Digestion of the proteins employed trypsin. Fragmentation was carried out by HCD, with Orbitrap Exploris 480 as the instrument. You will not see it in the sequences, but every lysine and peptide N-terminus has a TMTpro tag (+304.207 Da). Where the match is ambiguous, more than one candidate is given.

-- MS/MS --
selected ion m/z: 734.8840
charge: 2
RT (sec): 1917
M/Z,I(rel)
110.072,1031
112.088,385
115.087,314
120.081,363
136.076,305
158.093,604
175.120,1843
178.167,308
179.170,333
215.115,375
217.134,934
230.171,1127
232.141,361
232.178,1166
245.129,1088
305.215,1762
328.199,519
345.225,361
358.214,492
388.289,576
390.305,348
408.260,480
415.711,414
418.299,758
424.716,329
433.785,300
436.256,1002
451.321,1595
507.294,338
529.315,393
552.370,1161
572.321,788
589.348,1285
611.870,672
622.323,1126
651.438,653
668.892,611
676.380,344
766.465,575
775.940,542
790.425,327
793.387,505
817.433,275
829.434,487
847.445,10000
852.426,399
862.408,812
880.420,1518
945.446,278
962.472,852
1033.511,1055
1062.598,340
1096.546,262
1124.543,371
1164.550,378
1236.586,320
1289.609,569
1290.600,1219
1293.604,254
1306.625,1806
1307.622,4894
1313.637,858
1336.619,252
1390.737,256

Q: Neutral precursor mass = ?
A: Taking the proton mass 1.00728 off the m/z and then multiplying by 2 gives 1467.753 Da.

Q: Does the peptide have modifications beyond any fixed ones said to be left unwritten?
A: No.

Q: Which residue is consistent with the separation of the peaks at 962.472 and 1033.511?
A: Delta = 71.039; match: alanine (A) (residue mass 71.037).

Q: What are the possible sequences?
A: MADGGGSPFLGR
Probability: 99%

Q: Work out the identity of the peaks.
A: 112.088: imm R-NH3, 120.081: imm F, 158.093: y1-NH3, 175.120: y1, 215.115: y2-NH3, 217.134: int(PF-CO), 232.141: y2, 245.129: int(PF), 305.215: cleaved tag, 328.199: y3-NH3, 345.225: y3, 358.214: int(PFL), 408.260: a1, 415.711: y9-NH3²⁺, 436.256: b1, 507.294: b2, 572.321: y5-NH3, 589.348: y5, 622.323: b3, 676.380: y6, 790.425: y8, 793.387: b6, 829.434: y9-H2O, 847.445: y9, 852.426: a7, 862.408: b7-H2O, 880.420: b7, 945.446: y10-NH3, 962.472: y10, 1033.511: y11, 1096.546: a9, 1124.543: b9

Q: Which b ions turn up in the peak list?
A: b1, b2, b3, b6, b7 and b9.